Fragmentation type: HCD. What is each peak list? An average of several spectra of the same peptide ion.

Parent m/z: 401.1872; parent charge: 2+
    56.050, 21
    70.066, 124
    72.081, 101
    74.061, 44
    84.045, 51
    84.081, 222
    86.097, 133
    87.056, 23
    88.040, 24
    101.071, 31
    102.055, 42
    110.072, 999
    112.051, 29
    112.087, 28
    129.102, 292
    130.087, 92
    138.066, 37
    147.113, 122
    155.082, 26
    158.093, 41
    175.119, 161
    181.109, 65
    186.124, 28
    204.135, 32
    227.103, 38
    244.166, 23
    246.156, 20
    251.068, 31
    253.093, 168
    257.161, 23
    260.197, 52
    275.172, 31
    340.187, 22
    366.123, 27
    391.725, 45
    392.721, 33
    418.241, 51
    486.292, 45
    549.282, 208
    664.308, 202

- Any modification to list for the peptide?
  The answer is no.

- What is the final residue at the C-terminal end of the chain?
  That is arginine (R).

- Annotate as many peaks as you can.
  175.119 (y1 +R), 418.241 (y4 +GSV), 549.282 (y5 +M), 664.308 (y6 +D), 253.093 (b2 +HD), 158.093 (y1-NH3), 257.161 (y2-NH3), 366.123 (b3-H2O), 72.081 (immonium V), 88.040 (immonium D), 110.072 (immonium H), 112.087 (immonium R-NH3)

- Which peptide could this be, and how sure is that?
  - HDMGSVR [0.99]

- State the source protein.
  NAD-capped RNA hydrolase NudC (nudC, P32664), residues 63 to 69.

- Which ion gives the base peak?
  The ion observed at m/z 110.072 is immonium H. It represents the immonium ion of histidine.

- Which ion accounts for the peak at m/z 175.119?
  m/z: 175.119 | Ion: y1 | Description: the last residue (R), charge 1+

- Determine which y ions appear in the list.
  y1, y4, y5 and y6.